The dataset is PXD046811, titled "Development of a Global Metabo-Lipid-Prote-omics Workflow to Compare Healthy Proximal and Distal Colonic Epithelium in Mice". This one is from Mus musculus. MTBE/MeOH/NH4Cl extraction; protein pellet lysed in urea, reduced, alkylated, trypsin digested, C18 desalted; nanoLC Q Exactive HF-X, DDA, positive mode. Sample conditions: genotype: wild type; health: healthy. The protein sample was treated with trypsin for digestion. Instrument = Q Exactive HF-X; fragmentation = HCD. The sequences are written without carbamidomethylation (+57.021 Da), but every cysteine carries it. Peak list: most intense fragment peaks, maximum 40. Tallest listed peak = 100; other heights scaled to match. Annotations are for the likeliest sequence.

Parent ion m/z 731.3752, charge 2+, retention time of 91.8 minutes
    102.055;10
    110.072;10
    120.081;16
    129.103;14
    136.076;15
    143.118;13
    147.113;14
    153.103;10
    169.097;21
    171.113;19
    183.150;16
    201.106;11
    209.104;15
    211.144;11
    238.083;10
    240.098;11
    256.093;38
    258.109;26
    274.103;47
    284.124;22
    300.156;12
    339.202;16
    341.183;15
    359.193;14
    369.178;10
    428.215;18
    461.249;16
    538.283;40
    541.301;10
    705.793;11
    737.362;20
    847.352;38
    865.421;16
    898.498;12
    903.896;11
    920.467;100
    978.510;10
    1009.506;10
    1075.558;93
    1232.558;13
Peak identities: 147.11 [y1 +K], 461.25 [y3 +WQ], 737.36 [y5 +FE], 865.42 [y6 +Q], 978.51 [y7 +L], 1075.56 [y8 +P], 538.28 [y8++], 274.10 [b3 +EGS], 129.10 [y1-H2O], 256.09 [b3-H2O], 369.18 [b4-H2O], 102.06 [a1], 339.20 [int. PLQ], 120.08 [immonium F]
Best candidate: EGSLPLQFEWQK, probability 99%
Modifications: none | Elemental formula: C68H100N16O20 | Mass error: +4.0 ppm | Bond coverage: 7 of 11 | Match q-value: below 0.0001 | From protein: Coxsackievirus and adenovirus receptor homolog (Cxadr, P97792) | Residues: 166-177 | Taxon: Mus musculus | Measured neutral mass: 1460.736 Da | Order not shown by the fragments: E1-S3, F8-E9, W10-Q11